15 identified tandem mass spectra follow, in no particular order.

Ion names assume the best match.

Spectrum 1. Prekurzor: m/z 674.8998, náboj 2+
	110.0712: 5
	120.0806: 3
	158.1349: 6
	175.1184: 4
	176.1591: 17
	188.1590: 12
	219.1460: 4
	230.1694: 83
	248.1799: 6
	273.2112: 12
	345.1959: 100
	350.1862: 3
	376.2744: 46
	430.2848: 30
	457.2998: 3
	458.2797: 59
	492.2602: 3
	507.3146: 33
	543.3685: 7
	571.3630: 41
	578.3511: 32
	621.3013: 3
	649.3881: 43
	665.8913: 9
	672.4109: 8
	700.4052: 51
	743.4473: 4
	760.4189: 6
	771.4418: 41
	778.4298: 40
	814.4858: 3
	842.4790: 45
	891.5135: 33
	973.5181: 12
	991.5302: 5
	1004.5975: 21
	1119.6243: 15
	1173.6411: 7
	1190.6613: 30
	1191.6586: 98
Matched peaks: 376.27 y1 +K[TMT6plex], 507.31 y2 +M, 578.35 y3 +A, 649.39 y4 +A, 778.43 y5 +E, 891.51 y6 +I, 1004.60 y7 +I, 345.20 b1 +[TMT6plex]-D, 458.28 b2 +I, 571.36 b3 +I, 700.41 b4 +E, 771.44 b5 +A, 842.48 b6 +A, 973.52 b7 +M, 760.42 y5-18, 430.28 a2, 543.37 a3, 672.41 a4, 743.45 a5, 814.49 a6, 665.89 precursor-18^2, 230.17 cleaved tag
Candidate: [TMT6plex]-DIIEAAMK[TMT6plex] [very high, 99%]

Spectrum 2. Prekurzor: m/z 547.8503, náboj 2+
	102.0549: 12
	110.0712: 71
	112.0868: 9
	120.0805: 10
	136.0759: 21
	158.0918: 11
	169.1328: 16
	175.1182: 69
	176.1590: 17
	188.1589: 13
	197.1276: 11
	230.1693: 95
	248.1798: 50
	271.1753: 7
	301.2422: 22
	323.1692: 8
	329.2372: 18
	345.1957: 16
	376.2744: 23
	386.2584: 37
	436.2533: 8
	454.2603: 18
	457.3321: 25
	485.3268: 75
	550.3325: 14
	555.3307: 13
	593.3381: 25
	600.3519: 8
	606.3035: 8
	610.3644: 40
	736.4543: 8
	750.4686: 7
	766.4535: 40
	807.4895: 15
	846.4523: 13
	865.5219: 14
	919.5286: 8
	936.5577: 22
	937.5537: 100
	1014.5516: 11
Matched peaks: 175.12 y1 +R, 610.36 y6, 766.45 y8 +GV, 329.24 b1 +[TMT6plex]-V, 386.26 b2 +G, 485.33 b3 +V, 736.45 b6 +PPG, 807.49 b7 +A, 158.09 y1-17, 271.18 y2-17, 593.34 y6-17, 301.24 a1, 457.33 a3, 323.17 int(PPGA), 436.25 int(PPGAL), 112.09 imm(R-17), 230.17 cleaved tag
Candidate: [TMT6plex]-VGVPPGALR [very high, 99%]

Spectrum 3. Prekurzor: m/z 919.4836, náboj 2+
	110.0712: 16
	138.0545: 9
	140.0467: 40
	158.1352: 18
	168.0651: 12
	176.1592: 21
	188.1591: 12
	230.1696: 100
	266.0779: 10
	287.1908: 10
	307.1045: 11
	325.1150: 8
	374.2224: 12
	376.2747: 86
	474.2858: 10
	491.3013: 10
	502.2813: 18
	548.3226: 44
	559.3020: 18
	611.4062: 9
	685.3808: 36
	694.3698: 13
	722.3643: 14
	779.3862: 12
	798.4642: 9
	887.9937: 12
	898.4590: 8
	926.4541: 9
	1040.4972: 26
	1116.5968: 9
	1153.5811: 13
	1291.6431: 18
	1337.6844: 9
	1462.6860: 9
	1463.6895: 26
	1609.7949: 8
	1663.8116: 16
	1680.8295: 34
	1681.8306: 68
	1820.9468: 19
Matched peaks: 376.27 y1 +K[TMT6plex], 491.30 y2 +D, 548.32 y3 +G, 685.38 y4 +H, 798.46 y5 +L, 1116.60 y8 +GFN, 287.19 b1 +[TMT6plex]-G, 374.22 b2 +S, 502.28 b3 +Q, 559.30 b4 +G, 722.36 b5 +Y, 779.39 b6 +G, 926.45 b7 +F, 1040.50 b8 +N, 1153.58 b9 +L, 1462.69 b12 +HGD, 474.29 a3, 694.37 a5, 898.46 a7, 110.07 imm(H), 230.17 cleaved tag
Candidate: [TMT6plex]-GSQGYGFNLHGDK[TMT6plex] [very high, 99%]

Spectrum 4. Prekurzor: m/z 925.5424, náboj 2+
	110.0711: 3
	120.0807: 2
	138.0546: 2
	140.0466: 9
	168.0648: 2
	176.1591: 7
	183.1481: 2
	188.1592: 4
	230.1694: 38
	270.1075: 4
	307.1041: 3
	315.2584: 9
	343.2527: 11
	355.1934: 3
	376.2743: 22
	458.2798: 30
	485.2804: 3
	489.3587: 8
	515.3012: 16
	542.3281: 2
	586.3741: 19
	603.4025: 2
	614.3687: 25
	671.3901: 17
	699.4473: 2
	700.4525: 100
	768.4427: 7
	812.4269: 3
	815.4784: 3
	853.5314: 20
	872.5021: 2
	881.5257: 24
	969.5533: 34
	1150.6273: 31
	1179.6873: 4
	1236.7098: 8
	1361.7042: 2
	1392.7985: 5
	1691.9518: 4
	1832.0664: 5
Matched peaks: 376.27 y1 +K[TMT6plex], 489.36 y2 +L, 603.40 y3 +N, 700.45 y4 +P, 815.48 y5 +D, 872.50 y6 +G, 969.55 y7 +P, 485.28 y7^2, 1179.69 y9 +PI, 1236.71 y10 +G, 1392.80 y12 +GV, 343.25 b1 +[TMT6plex]-I, 458.28 b2 +D, 515.30 b3 +G, 614.37 b4 +V, 671.39 b5 +G, 768.44 b6 +P, 881.53 b7 +I, 1150.63 b10 +PGD, 586.37 y3-17, 315.26 a1, 853.53 a7, 270.11 int(PGD), 230.17 cleaved tag
Candidate: [TMT6plex]-IDGVGPIPGDPNLK[TMT6plex] [very high, 99%]

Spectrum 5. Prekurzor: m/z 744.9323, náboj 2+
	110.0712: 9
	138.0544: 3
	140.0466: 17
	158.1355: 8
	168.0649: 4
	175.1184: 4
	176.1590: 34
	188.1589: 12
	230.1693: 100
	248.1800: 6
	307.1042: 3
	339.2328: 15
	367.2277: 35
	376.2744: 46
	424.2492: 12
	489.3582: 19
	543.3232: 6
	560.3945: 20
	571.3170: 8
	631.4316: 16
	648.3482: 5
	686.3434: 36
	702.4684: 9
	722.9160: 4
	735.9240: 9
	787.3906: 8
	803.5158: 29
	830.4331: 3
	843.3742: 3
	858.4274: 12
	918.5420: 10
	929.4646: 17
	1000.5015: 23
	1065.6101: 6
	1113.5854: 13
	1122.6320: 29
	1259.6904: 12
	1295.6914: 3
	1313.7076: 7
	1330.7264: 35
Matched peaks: 376.27 y1 +K[TMT6plex], 489.36 y2 +I, 560.39 y3 +A, 631.43 y4 +A, 702.47 y5 +A, 803.52 y6 +T, 918.54 y7 +D, 1065.61 y8 +F, 1122.63 y9 +G, 367.23 b1 +[TMT6plex]-H, 424.25 b2 +G, 571.32 b3 +F, 686.34 b4 +D, 787.39 b5 +T, 858.43 b6 +A, 929.46 b7 +A, 1000.50 b8 +A, 1113.59 b9 +I, 339.23 a1, 543.32 a3, 830.43 a6, 735.92 precursor-18^2, 110.07 imm(H), 230.17 cleaved tag
Candidate: [TMT6plex]-HGFDTAAAIK[TMT6plex] [very high, 99%]

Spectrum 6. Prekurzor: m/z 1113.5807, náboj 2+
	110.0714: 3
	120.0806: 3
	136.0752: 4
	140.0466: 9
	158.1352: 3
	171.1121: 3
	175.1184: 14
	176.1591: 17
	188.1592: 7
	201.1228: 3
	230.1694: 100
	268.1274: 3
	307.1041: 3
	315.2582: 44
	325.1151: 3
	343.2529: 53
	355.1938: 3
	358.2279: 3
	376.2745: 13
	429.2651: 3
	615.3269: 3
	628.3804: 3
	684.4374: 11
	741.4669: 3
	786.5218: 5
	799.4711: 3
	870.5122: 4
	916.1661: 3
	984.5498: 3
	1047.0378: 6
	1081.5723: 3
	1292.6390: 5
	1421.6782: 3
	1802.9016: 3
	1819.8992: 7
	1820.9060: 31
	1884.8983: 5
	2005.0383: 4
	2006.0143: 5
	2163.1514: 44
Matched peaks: 175.12 y1 +R, 343.25 b1 +[TMT6plex]-I, 628.38 b4 +PTS, 741.47 b5 +L, 870.51 b6 +E, 984.55 b8 +GG, 684.44 y6-64, 1292.64 y12-64, 1421.68 y13-64, 1819.90 y17-64, 315.26 a1, 1081.57 precursor-64^2, 136.08 imm(Y), 230.17 cleaved tag
Candidate: [TMT6plex]-IPTSLEGGYSEDM[Oxidation]LLTVR [high, 90%]

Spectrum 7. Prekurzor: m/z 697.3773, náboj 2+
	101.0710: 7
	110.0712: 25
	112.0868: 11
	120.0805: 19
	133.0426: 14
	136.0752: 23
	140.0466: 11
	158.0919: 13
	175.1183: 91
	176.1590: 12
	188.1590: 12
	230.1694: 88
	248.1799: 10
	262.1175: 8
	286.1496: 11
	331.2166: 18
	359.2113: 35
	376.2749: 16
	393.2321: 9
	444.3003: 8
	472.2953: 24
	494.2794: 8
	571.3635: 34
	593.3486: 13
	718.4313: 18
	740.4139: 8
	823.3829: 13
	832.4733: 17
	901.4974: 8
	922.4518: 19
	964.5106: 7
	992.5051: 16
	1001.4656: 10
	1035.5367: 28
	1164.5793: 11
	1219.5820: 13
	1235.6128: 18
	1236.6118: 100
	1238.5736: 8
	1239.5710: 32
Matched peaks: 175.12 y1 +R, 823.38 y6, 922.45 y7 +V, 1035.54 y8 +I, 359.21 b1 +[TMT6plex]-E, 472.30 b2 +I, 571.36 b3 +V, 718.43 b4 +F, 832.47 b5 +N, 992.51 b6 +C[Carbamidomethyl], 158.09 y1-17, 286.15 y2-17, 331.22 a1, 444.30 a2, 964.51 a6, 262.12 int(FN), 101.07 imm(Q), 112.09 imm(R-17), 120.08 imm(F), 133.04 imm(C(cam)), 230.17 cleaved tag
Candidate: [TMT6plex]-EIVFNC[Carbamidomethyl]VQR [very high, 99%]

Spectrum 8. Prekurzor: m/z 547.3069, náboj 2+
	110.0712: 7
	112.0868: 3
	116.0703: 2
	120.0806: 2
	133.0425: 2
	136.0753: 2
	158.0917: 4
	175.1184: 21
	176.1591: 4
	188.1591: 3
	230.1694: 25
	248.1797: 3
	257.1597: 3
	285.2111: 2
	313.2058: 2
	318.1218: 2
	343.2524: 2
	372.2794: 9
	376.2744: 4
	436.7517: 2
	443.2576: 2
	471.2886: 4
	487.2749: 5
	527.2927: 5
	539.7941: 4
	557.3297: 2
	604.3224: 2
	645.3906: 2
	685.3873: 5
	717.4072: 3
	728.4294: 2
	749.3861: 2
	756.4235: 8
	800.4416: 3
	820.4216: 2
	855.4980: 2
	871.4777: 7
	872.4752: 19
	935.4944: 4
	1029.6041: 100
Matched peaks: 175.12 y1 +R, 604.32 y6, 717.41 y7 +I, 749.39 b5, 820.42 b6 +A, 158.09 y1-17, 257.16 y2-17, 557.33 b3-64, 685.39 b5-64, 756.42 b6-64, 855.50 b7-64, 112.09 imm(R-17), 230.17 cleaved tag
Candidate: [TMT6plex]-M[Oxidation]IMAGAVR [high, 90%]

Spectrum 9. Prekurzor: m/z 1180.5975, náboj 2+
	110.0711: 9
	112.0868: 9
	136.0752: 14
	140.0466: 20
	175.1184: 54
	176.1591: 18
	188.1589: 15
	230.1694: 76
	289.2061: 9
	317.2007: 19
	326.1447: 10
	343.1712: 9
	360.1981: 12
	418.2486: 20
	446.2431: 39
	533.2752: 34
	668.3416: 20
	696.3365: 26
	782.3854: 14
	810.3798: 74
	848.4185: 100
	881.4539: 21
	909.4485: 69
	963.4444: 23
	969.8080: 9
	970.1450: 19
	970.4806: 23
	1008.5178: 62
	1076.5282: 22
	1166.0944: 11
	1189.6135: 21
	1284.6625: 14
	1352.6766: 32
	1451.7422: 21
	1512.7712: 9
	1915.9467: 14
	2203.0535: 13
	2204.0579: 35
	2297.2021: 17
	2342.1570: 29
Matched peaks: 175.12 y1 +R, 360.20 y3 +GQ, 848.42 y8, 963.44 y9 +D, 1076.53 y10 +I, 1189.61 y11 +L, 1352.68 y12 +Y, 1451.74 y13 +V, 317.20 b1 +[TMT6plex]-S, 446.24 b2 +E, 533.28 b3 +S, 696.34 b4 +Y, 810.38 b5 +N, 909.45 b6 +V, 1008.52 b7 +V, 1284.66 b9 +YL, 1512.77 b11 +ID, 343.17 y3-17, 289.21 a1, 418.25 a2, 668.34 a4, 782.39 a5, 881.45 a6, 112.09 imm(R-17), 136.08 imm(Y), 230.17 cleaved tag
Candidate: [TMT6plex]-SESYNVVYLIDSSNSLGQR [very high, 99%]

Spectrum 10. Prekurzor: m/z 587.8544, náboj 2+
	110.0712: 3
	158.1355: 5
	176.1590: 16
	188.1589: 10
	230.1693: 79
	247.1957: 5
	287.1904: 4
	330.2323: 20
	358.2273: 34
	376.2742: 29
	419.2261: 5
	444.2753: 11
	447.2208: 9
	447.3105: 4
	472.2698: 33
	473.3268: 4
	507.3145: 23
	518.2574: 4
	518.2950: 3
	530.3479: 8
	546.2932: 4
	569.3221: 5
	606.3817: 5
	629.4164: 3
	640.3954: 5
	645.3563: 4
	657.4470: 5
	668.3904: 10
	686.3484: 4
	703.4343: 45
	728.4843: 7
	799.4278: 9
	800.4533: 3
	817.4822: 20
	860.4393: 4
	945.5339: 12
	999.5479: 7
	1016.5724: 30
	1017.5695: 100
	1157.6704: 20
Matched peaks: 376.27 y1 +K[TMT6plex], 473.33 y2 +P, 530.35 y3 +G, 629.42 y4 +V, 728.48 y5 +V, 287.19 b1 +[TMT6plex]-G, 447.22 b2 +C[Carbamidomethyl], 546.29 b3 +V, 645.36 b4 +V, 799.43 b6 +GP, 419.23 a2, 518.30 a3, 230.17 cleaved tag
Candidate: [TMT6plex]-GC[Carbamidomethyl]VVGPK[TMT6plex] [high, 90%]

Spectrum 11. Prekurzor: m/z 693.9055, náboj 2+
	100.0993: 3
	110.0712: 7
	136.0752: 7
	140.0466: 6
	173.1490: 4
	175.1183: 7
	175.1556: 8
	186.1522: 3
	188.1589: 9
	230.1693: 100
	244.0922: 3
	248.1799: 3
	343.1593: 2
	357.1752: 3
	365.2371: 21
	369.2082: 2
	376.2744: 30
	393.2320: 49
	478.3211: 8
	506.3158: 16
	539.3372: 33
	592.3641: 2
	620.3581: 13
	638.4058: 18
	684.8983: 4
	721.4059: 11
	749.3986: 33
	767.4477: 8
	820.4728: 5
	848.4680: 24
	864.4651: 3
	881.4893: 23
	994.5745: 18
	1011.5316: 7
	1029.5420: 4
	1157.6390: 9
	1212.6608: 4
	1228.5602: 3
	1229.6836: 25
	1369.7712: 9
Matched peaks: 376.27 y1 +K[TMT6plex], 539.34 y2 +Y, 638.41 y3 +V, 767.45 y4 +E, 881.49 y5 +N, 994.57 y6 +I, 393.23 b1 +[TMT6plex]-Y, 506.32 b2 +I, 620.36 b3 +N, 749.40 b4 +E, 848.47 b5 +V, 1011.53 b6 +Y, 864.47 y5-17, 365.24 a1, 478.32 a2, 592.36 a3, 721.41 a4, 820.47 a5, 684.90 precursor-18^2, 244.09 int(NE), 343.16 int(NEV), 357.18 int(INE), 136.08 imm(Y), 230.17 cleaved tag
Candidate: [TMT6plex]-YINEVYK[TMT6plex] [very high, 99%]

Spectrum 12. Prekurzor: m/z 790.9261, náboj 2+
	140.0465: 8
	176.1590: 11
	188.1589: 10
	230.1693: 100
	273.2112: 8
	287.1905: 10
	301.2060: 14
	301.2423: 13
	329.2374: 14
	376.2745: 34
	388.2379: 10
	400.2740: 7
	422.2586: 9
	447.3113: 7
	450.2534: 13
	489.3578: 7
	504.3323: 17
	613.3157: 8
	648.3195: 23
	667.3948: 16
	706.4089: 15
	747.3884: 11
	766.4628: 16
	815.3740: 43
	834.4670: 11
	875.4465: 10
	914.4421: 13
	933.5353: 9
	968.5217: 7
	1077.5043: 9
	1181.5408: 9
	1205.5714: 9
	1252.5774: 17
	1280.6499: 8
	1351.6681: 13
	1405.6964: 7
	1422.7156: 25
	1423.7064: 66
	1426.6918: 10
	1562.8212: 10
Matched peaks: 376.27 y1 +K[TMT6plex], 447.31 y2 +A, 504.33 y3 +G, 667.39 y4 +Y, 766.46 y5 +V, 968.52 y7 +SD, 287.19 b1 +[TMT6plex]-G, 450.25 b2 +Y, 613.32 b3 +Y, 815.37 b5 +SD, 914.44 b6 +V, 1077.50 b7 +Y, 1205.57 b9 +GA, 422.26 a2, 230.17 cleaved tag
Candidate: [TMT6plex]-GYYSDVYGAK[TMT6plex] [high, 90%]

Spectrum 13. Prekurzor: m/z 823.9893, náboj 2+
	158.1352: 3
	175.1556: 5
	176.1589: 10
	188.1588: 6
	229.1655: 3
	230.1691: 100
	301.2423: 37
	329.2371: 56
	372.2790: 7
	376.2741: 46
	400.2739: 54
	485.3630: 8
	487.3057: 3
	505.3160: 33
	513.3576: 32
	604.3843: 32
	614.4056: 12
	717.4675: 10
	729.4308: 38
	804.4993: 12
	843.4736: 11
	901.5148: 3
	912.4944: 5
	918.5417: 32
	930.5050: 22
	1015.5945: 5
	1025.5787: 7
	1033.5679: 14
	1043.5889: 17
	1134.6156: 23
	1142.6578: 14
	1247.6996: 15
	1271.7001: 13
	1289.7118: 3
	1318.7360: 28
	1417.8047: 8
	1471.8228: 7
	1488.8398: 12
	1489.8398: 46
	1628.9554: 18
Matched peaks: 376.27 y1 +K[TMT6plex], 505.32 y2 +E, 604.38 y3 +V, 717.47 y4 +I, 804.50 y5 +S, 918.54 y6 +N, 1033.57 y7 +D, 1134.62 y8 +T, 1247.70 y9 +L, 1318.74 y10 +A, 329.24 b1 +[TMT6plex]-V, 400.27 b2 +A, 513.36 b3 +L, 614.41 b4 +T, 729.43 b5 +D, 843.47 b6 +N, 930.51 b7 +S, 1043.59 b8 +I, 1142.66 b9 +V, 1271.70 b10 +E, 487.31 y2-18, 901.51 y6-17, 912.49 b7-18, 1025.58 b8-18, 301.24 a1, 372.28 a2, 485.36 a3, 1015.59 a8, 230.17 cleaved tag
Candidate: [TMT6plex]-VALTDNSIVEK[TMT6plex] [very high, 99%]

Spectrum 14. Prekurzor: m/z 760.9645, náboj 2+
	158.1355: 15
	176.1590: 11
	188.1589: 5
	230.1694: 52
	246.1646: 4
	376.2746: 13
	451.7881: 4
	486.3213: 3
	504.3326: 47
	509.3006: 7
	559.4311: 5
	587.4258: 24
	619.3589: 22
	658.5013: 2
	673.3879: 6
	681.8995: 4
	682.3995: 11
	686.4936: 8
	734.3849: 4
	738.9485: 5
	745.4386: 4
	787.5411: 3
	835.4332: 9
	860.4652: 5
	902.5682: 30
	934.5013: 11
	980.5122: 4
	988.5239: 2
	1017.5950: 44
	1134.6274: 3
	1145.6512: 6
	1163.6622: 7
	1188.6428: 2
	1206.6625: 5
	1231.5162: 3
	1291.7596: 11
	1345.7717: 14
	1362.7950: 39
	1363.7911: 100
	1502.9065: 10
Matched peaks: 376.27 y1 +K[TMT6plex], 504.33 y2 +Q, 619.36 y3 +D, 734.38 y4 +D, 835.43 y5 +T, 934.50 y6 +V, 587.43 b1 +[TMT6plex]-K[TMT6plex], 686.49 b2 +V, 787.54 b3 +T, 902.57 b4 +D, 451.79 b4^2, 1017.60 b5 +D, 509.30 b5^2, 1145.65 b6 +Q, 486.32 y2-18, 559.43 a1, 658.50 a2, 230.17 cleaved tag
Candidate: [TMT6plex]-K[TMT6plex]VTDDQK[TMT6plex] [very high, 99%]

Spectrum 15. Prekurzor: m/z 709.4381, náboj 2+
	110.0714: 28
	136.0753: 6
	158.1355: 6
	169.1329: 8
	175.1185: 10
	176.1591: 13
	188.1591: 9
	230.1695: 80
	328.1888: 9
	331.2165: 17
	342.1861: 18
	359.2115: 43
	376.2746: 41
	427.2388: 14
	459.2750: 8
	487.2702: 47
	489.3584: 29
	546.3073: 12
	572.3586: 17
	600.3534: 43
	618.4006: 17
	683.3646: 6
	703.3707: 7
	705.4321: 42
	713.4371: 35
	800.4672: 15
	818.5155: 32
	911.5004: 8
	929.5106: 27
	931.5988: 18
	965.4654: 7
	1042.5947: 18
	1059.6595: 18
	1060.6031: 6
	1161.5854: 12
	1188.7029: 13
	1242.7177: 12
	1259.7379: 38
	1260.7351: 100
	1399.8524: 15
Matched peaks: 376.27 y1 +K[TMT6plex], 489.36 y2 +L, 618.40 y3 +E, 705.43 y4 +S, 818.52 y5 +L, 931.60 y6 +L, 1059.66 y7 +Q, 359.21 b1 +[TMT6plex]-E, 487.27 b2 +Q, 600.35 b3 +L, 713.44 b4 +L, 800.47 b5 +S, 929.51 b6 +E, 1042.59 b7 +L, 911.50 b6-18, 331.22 a1, 459.28 a2, 572.36 a3, 230.17 cleaved tag
Candidate: [TMT6plex]-EQLLSELK[TMT6plex] [very high, 99%]

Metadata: The sample analysed here came from Nematostella vectensis. The proteins underwent trypsin digestion. The measurements were made on Q Exactive.